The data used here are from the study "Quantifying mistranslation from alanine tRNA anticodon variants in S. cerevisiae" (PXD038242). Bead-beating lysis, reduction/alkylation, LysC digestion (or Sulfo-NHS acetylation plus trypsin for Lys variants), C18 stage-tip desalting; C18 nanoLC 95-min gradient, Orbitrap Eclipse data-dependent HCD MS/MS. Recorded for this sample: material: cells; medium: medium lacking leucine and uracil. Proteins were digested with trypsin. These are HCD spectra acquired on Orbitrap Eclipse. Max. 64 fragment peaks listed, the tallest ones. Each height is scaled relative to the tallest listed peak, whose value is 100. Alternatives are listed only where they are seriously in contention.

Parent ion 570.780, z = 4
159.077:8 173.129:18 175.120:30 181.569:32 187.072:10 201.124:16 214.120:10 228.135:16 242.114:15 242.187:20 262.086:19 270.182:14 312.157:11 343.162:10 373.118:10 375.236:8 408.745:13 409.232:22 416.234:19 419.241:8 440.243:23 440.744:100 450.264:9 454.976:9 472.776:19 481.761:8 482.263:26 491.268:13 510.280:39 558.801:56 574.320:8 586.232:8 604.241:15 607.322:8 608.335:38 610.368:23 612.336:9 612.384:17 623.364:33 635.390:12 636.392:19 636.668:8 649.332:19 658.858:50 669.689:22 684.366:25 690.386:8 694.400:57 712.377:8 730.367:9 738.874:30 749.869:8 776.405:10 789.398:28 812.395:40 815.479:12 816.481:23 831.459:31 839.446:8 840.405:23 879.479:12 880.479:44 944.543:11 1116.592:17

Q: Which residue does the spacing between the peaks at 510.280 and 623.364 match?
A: Taking the difference yields 113.084, in agreement with leucine or isoleucine (L/I), residue mass 113.084.

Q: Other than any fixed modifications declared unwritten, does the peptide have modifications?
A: Yes (carbamidomethylation on C5 and carbamidomethylation on C9).

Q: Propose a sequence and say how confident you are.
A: GGVEC[Carbamidomethyl]TVTC[Carbamidomethyl]TVGDLHAITPHR
Chance of being right: 99%

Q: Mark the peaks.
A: {"y6+": 694.40, "y10++": 558.80, "y12++": 658.86, "y4+": 510.28, "y11++": 608.34, "y5+": 623.36, "y7+": 831.46, "y1+": 175.12, "y13++": 738.87, "y14++": 789.40, "y3+": 409.23, "internal-C[Carbamidomethyl]T": 262.09, "y8++": 472.78, "y7++": 416.23, "internal-TV-CO": 173.13, "y10+": 1116.59, "internal-TV": 201.12, "b6+": 604.24, "y8+": 944.54, "b4+": 343.16, "b3+": 214.12, "y13-NH3++": 730.37, "b6-H2O+": 586.23}